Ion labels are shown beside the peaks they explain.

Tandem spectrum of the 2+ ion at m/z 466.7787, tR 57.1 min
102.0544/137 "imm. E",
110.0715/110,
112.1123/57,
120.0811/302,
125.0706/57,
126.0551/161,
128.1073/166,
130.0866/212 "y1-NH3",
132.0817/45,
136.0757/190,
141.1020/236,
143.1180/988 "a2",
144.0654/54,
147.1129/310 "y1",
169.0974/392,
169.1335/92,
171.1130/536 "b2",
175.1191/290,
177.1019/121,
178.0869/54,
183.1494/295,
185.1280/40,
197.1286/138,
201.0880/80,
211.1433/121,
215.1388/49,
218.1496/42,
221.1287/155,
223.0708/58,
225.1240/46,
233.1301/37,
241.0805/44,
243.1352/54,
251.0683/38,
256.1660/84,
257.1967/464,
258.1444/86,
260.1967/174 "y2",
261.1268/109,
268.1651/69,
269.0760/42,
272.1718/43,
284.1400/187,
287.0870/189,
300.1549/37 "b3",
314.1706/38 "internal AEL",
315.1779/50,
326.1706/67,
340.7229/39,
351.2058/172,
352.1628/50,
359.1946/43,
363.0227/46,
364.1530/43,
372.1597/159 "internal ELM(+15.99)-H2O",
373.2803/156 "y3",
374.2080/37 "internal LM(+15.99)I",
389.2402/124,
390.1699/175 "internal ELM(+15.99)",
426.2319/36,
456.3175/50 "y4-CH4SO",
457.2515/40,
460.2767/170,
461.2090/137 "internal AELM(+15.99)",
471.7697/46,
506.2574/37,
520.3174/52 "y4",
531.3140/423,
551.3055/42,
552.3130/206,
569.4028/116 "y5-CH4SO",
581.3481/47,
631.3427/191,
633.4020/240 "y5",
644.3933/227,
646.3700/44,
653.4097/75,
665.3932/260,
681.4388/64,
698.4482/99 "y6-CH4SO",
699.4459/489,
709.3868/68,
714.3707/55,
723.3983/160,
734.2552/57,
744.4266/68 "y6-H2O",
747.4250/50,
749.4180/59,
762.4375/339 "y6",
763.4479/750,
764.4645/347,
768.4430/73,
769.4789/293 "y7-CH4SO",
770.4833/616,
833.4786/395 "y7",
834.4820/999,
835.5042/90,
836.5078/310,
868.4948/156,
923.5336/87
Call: VAELM(+15.99)ILK
Conf.: high
Modified residues: oxidation on M5 | Chemical formula: C42H77N9O12S | Theoretical neutral mass: 931.5412 Da | Precursor mass error: +1.7 ppm | Matched intensity: 29% | Backbone bonds with an ion: 7 of 7 | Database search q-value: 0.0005 | From protein: Cilia- and flagella-associated protein 43 (Dmel\CG17687, Q9VU57) | Location: 1110-1117 | Protein's organism: Drosophila melanogaster | Observed mass: 931.543 Da | Residues whose order the peaks leave open: none

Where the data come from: Material from Drosophila melanogaster was analysed. Conditions of this sample: strain: w1118; material: sperm from seminal vesicles; time: 7 days old; medium: cornmeal medium. The enzyme used for digestion was trypsin. Instrument for these spectra: Q Exactive.